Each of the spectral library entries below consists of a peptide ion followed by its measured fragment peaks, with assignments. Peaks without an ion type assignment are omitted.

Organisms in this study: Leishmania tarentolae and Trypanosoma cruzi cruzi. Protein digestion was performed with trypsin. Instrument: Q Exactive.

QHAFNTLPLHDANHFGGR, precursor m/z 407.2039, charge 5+
mz:175.118 ab:14 [y1]
mz:183.149 ab:42 [int. LP-CO]
mz:211.144 ab:9 [int. LP]
mz:248.114 ab:24 [b2-H2O]
mz:249.097 ab:71 [b2-NH3]
mz:251.149 ab:18 [int. LH]
mz:253.093 ab:24 [int. HD]
mz:266.124 ab:29 [b2]
mz:287.147 ab:19 [y5++]
mz:289.161 ab:71 [y3]
mz:319.151 ab:15 [b3-H2O]
mz:320.134 ab:50 [b3-NH3]
mz:337.161 ab:26 [b3]
mz:337.488 ab:18 [y9+++]
mz:341.156 ab:11 [b6-H2O++]
mz:366.177 ab:11 [int. LHD]
mz:371.175 ab:11 [y7-NH3++]
mz:375.187 ab:31 [y10+++]
mz:379.683 ab:12 [y7++]
mz:403.793 ab:10 [prec-NH3^5]
mz:436.229 ab:100 [y4]
mz:437.199 ab:16 [y8++]
mz:463.228 ab:13 [int. PLHD]
mz:466.216 ab:13 [b4-H2O]
mz:467.203 ab:21 [b4-NH3]
mz:497.215 ab:19 [y9-NH3++]
mz:505.731 ab:90 [y9++]
mz:562.271 ab:17 [y10++]
mz:573.288 ab:26 [y5]
mz:580.267 ab:13 [b5-H2O]
mz:581.244 ab:12 [b5-NH3]
mz:610.801 ab:16 [y11++]
mz:681.313 ab:10 [b6-H2O]
mz:699.313 ab:17 [b6]
mz:758.370 ab:29 [y7]
mz:873.396 ab:44 [y8]
How sure: high